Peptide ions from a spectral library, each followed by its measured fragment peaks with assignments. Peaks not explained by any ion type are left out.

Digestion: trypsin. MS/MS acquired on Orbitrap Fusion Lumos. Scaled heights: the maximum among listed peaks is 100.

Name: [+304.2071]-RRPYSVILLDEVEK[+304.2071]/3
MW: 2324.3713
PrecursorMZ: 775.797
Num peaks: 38
305.2137 7 intact tag
309.2113 3 b(2)^2
451.3192 23 y(1)
461.3151 4 b(1)
473.7786 3 b(5)-18^2
474.2733 3 b(5)-17^2
482.7840 3 b(5)^2
523.8063 8 b(6)-17^2
532.3191 9 b(6)^2
580.3588 37 y(2)
588.8617 16 b(7)^2
617.4150 7 b(2)
636.8898 14 b(8)-17^2
645.4037 18 b(8)^2
679.4294 18 y(3)
693.4319 6 b(9)-17^2
750.9455 20 b(10)-17^2
759.4583 96 b(10)^2
759.9594 100 b(10)^2 iso1
770.1236 24 p-17^3
770.4556 40 p-17^3 iso1
808.4717 32 y(4)
815.4675 12 b(11)-17^2
823.9796 18 b(11)^2
824.4810 27 b(11)^2 iso1
923.4982 20 y(5)
929.5266 3 b(13)-17^2
938.0342 14 b(13)^2
938.5356 22 b(13)^2 iso1
947.5411 22 b(5)-17
1149.6693 5 y(7)
1159.6893 3 b(7)-17
1176.7209 2 b(7)
1272.7764 3 b(8)-17
1500.8834 7 b(10)-17
1517.9083 8 b(10)
1518.9070 8 b(10) iso1
1629.9154 2 b(11)-17
Estimated confidence: very strong

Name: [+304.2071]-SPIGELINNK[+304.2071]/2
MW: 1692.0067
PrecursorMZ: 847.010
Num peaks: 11
305.2140 84 intact tag
392.2469 100 b(1)
451.3200 95 y(1)
679.4077 57 y(3)
788.4467 50 b(5)
792.4916 41 y(4)
838.4987 64 p-17^2
901.5330 43 b(6)
1014.6168 37 b(7)
1091.6317 36 y(7)
1301.7762 36 y(9)
Estimated confidence: very strong

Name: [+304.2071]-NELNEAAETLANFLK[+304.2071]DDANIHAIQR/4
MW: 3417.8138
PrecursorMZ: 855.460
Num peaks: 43
175.1184 10 y(1)
201.0864 13 int(EA)
226.0816 9 int(NE-18)
244.0920 31 int(NE)
284.1233 15 int(AET-18)
302.1337 7 int(AET)
303.1765 10 y(2)
305.2135 6 intact tag
312.6813 7 y(5)^2
315.1290 8 int(NEA)
416.2601 12 y(3)
419.2565 16 b(1)
487.2974 26 y(4)
548.2980 86 b(2)
624.3558 32 y(5)
643.3720 7 b(3)-18
661.3820 100 b(3)
737.4409 10 y(6)
775.4247 68 b(4)
792.9400 30 y(11)^2
849.4819 38 y(12)^2
851.4799 11 y(7)
876.4719 6 a(5)
904.4666 51 b(5)
922.5193 39 y(8)
923.5188 41 y(8) iso1
975.5040 54 b(6)
980.0373 50 y(14)^2
1007.0448 11 y(15)-17^2
1015.5558 73 y(15)^2
1037.5465 28 y(9)
1046.5400 31 b(7)
1072.0973 28 y(16)^2
1122.6216 30 y(17)^2
1152.5719 21 y(10)
1175.5830 16 b(8)
1178.6346 11 y(18)-17^2
1187.1434 22 y(18)^2
1214.1516 6 y(19)-17^2
1222.6620 22 y(19)^2
1258.1818 8 y(20)^2
1276.6289 8 b(9)
1584.8755 6 y(11)
Estimated confidence: very strong